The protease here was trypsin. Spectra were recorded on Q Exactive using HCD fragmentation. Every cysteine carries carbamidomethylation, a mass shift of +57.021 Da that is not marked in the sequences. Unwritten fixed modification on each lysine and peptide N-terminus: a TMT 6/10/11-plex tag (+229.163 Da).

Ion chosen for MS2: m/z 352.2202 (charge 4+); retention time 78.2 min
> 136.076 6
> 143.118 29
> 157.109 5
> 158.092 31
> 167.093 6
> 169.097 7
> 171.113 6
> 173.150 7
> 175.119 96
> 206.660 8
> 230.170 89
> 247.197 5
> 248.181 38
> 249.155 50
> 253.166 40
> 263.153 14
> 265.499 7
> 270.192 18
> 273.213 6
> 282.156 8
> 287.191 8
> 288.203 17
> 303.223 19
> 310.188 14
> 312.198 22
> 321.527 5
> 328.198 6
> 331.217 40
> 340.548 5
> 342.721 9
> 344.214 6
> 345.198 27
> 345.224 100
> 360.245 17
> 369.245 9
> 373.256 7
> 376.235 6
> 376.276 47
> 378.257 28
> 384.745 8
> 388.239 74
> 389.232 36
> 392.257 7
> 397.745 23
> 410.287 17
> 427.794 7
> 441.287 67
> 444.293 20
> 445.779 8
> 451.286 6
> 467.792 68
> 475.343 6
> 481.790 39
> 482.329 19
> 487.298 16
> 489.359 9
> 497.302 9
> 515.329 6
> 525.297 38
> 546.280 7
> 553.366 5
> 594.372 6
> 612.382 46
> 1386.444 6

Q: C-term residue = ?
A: R, that is, arginine.

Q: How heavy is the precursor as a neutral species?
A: 1404.852 Da, which is the difference m/z − 1.00728 multiplied by 4.

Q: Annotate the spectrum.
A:
ion	m/z
y1	175.12
y2	288.20
y3	345.22
y4	444.29
y5	515.33
y6	612.38
y7++	384.75
y8++	441.29
b1	331.22
b2	388.24
b3	525.30
b3++	263.15
b5++	397.75
b5+++	265.50
b7++	481.79
b7+++	321.53
y1-H2O	157.11
y1-NH3	158.09
y2-H2O	270.19
y3-NH3	328.20
y7-NH3++	376.24
b5-NH3++	389.23
a1	303.22
a2	360.25
a3	497.30
int. AV-CO	143.12
int. PA	169.10
int. AV	171.11
intact tag	230.17

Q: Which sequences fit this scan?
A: TGHIRPAVGLR
Posterior probability: 99%

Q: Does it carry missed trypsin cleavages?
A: No missed sites.

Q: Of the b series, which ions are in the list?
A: b1, b2, b3, b5 and b7.